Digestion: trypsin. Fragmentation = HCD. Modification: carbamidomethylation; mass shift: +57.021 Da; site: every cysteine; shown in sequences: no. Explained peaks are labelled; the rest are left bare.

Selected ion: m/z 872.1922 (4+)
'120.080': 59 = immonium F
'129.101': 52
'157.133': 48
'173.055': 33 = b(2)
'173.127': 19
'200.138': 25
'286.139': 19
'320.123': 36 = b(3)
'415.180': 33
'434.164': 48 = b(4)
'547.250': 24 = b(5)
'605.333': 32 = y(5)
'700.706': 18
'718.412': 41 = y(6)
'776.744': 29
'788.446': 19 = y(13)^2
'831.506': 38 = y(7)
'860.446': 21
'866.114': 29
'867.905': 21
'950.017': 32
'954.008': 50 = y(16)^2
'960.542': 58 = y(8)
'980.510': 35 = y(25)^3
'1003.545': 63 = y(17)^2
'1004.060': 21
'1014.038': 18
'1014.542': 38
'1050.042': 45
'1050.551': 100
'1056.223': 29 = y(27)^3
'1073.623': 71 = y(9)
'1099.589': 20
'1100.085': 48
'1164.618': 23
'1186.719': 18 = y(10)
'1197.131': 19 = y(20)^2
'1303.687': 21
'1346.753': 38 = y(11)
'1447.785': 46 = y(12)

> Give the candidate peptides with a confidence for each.
DGFNITTSEKCNIVTTEKTCILEILNSTKR (prob. 0.99)